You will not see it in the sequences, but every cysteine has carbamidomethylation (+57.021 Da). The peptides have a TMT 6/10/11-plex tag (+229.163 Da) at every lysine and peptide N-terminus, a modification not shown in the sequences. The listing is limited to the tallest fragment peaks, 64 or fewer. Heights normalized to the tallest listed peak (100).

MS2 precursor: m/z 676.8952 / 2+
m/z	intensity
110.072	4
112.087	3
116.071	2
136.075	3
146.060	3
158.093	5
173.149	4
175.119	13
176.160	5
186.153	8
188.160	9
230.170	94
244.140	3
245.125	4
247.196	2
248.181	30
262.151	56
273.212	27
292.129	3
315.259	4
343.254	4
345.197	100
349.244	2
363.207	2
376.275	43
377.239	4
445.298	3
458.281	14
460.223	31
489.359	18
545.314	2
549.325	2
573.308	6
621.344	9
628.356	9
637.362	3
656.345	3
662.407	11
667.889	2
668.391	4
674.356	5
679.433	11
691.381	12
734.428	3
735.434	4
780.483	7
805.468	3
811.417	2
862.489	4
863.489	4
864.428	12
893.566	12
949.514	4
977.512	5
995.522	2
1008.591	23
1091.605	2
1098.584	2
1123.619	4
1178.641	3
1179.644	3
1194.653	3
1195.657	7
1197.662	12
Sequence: DDLTW(+3.99)LK
Confidence: 90%
Modifications: oxidation to kynurenine on W5
Formula: C56[13C]8H103N11[15N]2O18
Calculated monoisotopic mass: 1351.7753 Da
Precursor error: +0.4 ppm
Intensity explained: 56%
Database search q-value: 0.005
Measured neutral mass: 1351.776 Da
Order not fixed by the main ion series: none
Peak identities: 230.17 = whole tag, 292.13 = int(TW(+3.99)), 345.20 = b1, 376.28 = y1, 460.22 = b2, 489.36 = y2, 545.31 = a3, 573.31 = b3, 656.35 = b4-H2O, 662.41 = y3-NH3, 667.89 = precursor-H2O²⁺, 674.36 = b4, 679.43 = y3, 780.48 = y4, 864.43 = b5, 893.57 = y5, 949.51 = a6, 977.51 = b6, 1008.59 = y6

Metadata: The sample was prepared from Mus musculus. The sample: strain: C57BL/6 background; material: tibialis anterior muscle; health: mixed: healthy and Duchenne muscular dystrophy models; time: 16 weeks of age; multiplexed genotypes: wild type, mdx, mdx52 (3 mice each); fraction: IEF fraction 08. Cleaved with trypsin. Fragmentation was carried out by HCD, with Q Exactive as the instrument.